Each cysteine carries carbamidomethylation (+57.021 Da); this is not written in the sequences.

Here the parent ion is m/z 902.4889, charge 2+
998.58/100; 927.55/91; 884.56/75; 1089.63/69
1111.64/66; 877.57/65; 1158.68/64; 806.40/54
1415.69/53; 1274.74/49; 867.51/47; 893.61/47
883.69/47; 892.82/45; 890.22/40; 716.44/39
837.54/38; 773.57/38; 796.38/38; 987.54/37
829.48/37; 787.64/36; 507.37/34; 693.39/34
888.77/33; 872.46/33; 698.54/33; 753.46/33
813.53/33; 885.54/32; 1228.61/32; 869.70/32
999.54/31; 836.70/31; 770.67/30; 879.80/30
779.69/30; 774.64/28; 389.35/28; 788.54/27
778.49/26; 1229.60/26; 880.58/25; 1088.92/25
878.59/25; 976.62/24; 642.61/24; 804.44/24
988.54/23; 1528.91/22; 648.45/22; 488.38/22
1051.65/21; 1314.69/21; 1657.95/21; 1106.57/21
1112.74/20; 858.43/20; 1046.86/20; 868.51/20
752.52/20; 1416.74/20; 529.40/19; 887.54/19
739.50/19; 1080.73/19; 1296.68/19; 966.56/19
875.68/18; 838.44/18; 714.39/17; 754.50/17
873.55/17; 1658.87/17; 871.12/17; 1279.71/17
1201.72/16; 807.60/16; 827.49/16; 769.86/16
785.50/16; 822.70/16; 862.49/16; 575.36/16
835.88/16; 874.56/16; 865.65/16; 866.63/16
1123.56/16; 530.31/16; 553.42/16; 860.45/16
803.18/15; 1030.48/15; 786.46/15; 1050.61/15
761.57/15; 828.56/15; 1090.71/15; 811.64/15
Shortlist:
- LVWMYLANDPIVLEK (99%)
Modifications: none | Chemical formula: C86H134N18O22S | Precursor mass error: -0.5 ppm | Bond coverage: 10 of 14 | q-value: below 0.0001 | Neutral mass: 1802.963 Da | Stretches of unproven order: L1-M4, P10-I11
Peak annotations:
ion	m/z
y3	389.35
y4	488.38
b4	530.31
b5	693.39
y6	698.54
a6	778.49
b6	806.40
y7	813.53
b7	877.57
b7 iso1	878.59
precursor-H2O²⁺	893.61
y8	927.55
y9	998.58
y9 iso1	999.54
b9	1106.57
y10	1111.64
y10 iso1	1112.74
y11	1274.74
b12	1415.69
b12 iso1	1416.74
b13	1528.91
b14	1657.95
b14 iso1	1658.87

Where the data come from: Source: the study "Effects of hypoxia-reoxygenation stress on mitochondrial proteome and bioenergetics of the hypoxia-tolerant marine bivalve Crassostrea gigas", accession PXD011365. The sample originates from Magallana gigas. Experimental condition: material: gill mitochondria; extract: phosphoprotein-enriched mitochondrial proteins. The proteins had been digested by trypsin. Fragments were measured at unit resolution, so match them within 0.5 m/z.